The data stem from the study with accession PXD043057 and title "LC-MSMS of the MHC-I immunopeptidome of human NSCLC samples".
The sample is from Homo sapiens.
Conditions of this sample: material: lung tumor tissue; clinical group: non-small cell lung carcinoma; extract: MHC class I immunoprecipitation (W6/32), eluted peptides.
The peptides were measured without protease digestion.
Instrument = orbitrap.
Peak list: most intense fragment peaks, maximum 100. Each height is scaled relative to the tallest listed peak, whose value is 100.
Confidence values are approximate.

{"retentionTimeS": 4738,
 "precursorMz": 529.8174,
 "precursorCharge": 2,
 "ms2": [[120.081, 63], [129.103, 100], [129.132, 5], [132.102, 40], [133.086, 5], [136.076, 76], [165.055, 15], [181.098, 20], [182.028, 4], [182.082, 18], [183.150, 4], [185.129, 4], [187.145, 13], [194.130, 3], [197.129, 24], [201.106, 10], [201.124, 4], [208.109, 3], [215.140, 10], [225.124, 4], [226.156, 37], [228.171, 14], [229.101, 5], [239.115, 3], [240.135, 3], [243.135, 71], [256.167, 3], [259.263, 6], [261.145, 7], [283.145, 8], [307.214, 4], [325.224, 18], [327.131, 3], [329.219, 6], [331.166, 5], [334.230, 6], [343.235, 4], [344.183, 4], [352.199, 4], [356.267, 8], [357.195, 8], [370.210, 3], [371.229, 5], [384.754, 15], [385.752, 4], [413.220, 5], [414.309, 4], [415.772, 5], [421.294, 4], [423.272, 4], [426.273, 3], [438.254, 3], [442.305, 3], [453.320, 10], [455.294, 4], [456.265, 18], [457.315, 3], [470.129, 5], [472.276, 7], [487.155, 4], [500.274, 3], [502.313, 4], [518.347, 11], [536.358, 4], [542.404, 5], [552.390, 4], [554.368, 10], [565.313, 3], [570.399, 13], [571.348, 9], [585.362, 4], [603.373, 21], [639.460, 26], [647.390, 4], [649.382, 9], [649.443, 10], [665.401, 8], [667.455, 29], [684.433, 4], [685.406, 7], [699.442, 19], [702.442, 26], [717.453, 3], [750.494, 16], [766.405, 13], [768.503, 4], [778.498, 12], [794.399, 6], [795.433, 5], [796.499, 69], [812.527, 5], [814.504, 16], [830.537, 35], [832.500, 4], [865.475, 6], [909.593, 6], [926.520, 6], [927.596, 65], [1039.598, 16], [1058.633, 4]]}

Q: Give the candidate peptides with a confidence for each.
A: MPKVKTIEL
Probability correct: 0.99

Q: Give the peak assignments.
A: 243.135 y2-H2O+, 927.596 y8+, 132.102 y1+, 830.537 y7+, 667.455 internal PKVKTI, 702.442 y6+, 603.373 y5+, 325.224 internal PKV, 456.265 b4+, 554.368 internal PKVKT, 453.320 internal PKVK, 201.106 a2+, 356.267 internal KVK, 357.195 b3+, 685.406 b6+, 261.145 y2+, 472.276 internal KTIE, 329.219 internal VKT, 229.101 b2+, 812.527 y7-H2O+, 415.772 y7++, 684.433 y6-H2O+, 455.294 y8-H2O++, 1058.633 p+, 343.235 internal KTI, 344.183 internal TIE, 585.362 y5-H2O+, 442.305 internal VKTI, 438.254 b4-H2O+, 457.315 internal KVKT

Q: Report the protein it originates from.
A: Endoplasmic reticulum aminopeptidase 2 (ERAP2, Q6P179), residues 236 to 244.

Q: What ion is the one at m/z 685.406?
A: m/z 685.406: b6+, the first 6 residues (MPKVKT), charge 1+.